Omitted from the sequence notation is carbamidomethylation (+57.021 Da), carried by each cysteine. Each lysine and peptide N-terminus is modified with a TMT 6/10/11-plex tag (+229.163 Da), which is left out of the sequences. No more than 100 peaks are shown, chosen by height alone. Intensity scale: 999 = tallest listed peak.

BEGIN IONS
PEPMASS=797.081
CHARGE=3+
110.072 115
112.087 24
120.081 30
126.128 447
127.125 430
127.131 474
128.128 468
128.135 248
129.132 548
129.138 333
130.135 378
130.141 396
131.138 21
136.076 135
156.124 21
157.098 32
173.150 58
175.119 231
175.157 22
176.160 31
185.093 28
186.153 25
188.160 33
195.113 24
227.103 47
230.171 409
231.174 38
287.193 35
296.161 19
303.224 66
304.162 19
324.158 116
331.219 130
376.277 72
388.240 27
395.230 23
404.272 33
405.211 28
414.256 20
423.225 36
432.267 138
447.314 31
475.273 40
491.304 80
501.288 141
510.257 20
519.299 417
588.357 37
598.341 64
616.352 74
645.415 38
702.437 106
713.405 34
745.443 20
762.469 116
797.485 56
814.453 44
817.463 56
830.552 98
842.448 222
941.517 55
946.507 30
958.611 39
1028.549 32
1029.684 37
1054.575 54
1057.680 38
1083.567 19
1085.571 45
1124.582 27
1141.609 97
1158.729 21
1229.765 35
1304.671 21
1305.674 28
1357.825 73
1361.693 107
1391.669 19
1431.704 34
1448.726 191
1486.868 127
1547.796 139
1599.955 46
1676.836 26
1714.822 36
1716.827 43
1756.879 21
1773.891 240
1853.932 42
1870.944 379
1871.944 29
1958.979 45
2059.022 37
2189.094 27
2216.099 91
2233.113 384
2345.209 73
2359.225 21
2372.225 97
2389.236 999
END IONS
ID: TTSPPEVSGYSYEKTER [99%]
Modified residues: only the fixed ones
Formula: C99[13C]8H167N23[15N]2O36
From protein: Microtubule-associated protein 1B (MAP1B, P46821)
Position in protein: 1963-1979
Organism: Homo sapiens
Precursor neutral mass: 2388.221 Da
Order taken from the database: Y12-E13
Assignments:
y1	175.12
y2	304.16
y3	405.21
y4	762.47
y6	1054.58
y7	1141.61
y8	1304.67
y9	1361.69
y10	1448.73
y11	1547.80
y12	1676.84
y13	1773.89
y14	1870.94
y16	2059.02
b1	331.22
b2	432.27
b3	519.30
b4	616.35
b5	713.41
b6	842.45
b7	941.52
b8	1028.55
b9	1085.57
y4-NH3	745.44
y7-NH3	1124.58
y10-NH3	1431.70
y13-NH3	1756.88
y14-NH3	1853.93
b2-H2O	414.26
b3-H2O	501.29
b4-H2O	598.34
a1	303.22
a2	404.27
a3	491.30
a4	588.36
a6	814.45
precursor	2389.24
int(SP-CO)	157.10
int(SP)	185.09
int(PP)	195.11
int(PE)	227.10
int(PPE)	324.16
int(PPEV)	423.23
int(PPEVS)	510.26
R-NH3 immonium	112.09
Y immonium	136.08
tag ion	230.17
reporter	126.13
reporter	127.13
reporter	127.13
reporter	128.13
reporter	128.14
reporter	129.13
reporter	129.14
reporter	130.14
reporter	130.14
reporter	131.14
tag ion isotope	231.17
y8 isotope	1305.67
y14 isotope	1871.94

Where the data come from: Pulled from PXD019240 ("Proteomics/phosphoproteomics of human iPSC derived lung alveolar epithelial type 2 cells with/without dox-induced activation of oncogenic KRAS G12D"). Material from Homo sapiens was analysed. The sample: strain: iPSC line with NKX2-1 GFP and SFTPC tdTomato reporters; material: iPSC-derived alveolar epithelial type 2 cells; genotype: doxycycline-inducible KRAS G12D in AAVS1; extract: whole proteome; tmt mix: doxycycline vs vehicle. Protein cleavage by trypsin. Acquisition was done on Q Exactive HF-X. Fragments with a clear isotope pattern were recalculated as singly charged ions.